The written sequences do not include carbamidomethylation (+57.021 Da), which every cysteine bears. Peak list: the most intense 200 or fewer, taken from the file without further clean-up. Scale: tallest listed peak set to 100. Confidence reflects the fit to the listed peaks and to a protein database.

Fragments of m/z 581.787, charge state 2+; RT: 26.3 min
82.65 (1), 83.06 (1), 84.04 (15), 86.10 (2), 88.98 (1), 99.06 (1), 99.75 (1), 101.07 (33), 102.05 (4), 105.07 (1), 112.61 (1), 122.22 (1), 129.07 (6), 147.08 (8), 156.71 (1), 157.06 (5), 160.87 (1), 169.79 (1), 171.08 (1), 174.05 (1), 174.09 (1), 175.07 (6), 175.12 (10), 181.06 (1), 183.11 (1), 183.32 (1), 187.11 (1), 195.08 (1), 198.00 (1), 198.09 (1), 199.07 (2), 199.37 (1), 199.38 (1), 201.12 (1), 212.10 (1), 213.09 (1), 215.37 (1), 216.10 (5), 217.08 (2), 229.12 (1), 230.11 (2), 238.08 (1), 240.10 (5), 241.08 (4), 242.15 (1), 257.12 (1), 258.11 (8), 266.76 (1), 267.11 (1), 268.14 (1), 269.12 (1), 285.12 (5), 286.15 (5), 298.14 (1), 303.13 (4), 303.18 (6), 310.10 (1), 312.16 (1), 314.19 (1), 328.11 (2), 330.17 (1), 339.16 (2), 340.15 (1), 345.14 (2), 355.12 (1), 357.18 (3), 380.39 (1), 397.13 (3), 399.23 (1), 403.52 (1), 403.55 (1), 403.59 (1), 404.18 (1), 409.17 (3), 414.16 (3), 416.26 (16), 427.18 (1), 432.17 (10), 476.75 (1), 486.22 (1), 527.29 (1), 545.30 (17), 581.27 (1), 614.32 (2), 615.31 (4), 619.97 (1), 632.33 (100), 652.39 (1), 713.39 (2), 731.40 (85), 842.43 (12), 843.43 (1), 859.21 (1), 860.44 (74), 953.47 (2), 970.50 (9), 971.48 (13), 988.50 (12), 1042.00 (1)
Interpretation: SSQEVSELQR
Chance of being right: 0.99
Could also be: -
Modified residues: none
Formula: C46H79N15O20
Intensity explained: 90%
Backbone bonds with an ion: 8 of 9
Precursor neutral mass: 1161.559 Da
Fragment annotation: y(1) at 175.12; y(2) at 303.18; y(3) at 416.26; y(4) at 545.30; y(5) at 632.33; y(6) at 731.40; y(7) at 860.44; y(8) at 988.50; b(2) at 175.07; b(3) at 303.13; b(4) at 432.17; y(2)-NH3 at 286.15; y(3)-NH3 at 399.23; y(4)-H2O at 527.29; y(5)-H2O at 614.32; y(5)-NH3 at 615.31; y(6)-H2O at 713.39; y(7)-H2O at 842.43; y(8)-H2O at 970.50; y(8)-NH3 at 971.48; b(2)-H2O at 157.06; b(3)-H2O at 285.12; b(4)-H2O at 414.16; a(2) at 147.08; a(4) at 404.18; internal-VS at 187.11; internal-SQ-H2O at 198.09; internal-SE-H2O at 199.07; internal-EV-CO at 201.12; internal-SQ at 216.10; internal-SE at 217.08; internal-EV at 229.12; internal-QE-CO at 230.11; internal-QE-H2O at 240.10; internal-LQ at 242.15; internal-QE at 258.11; internal-SEL-H2O at 312.16; internal-SEL at 330.17; internal-QEV-H2O at 339.16; internal-SQE at 345.14; internal-QEV at 357.18; imm E-H2O at 84.04; imm L/I at 86.10; imm Q at 101.07; imm E at 102.05; y(7)-H2O isotope at 843.43

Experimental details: This sample is of Schistosoma mansoni origin. Sample conditions: material: esophageal fragment of adult worm; time: adult, 45 days after mouse infection. Enzyme: trypsin. Instrument | Q Exactive HF.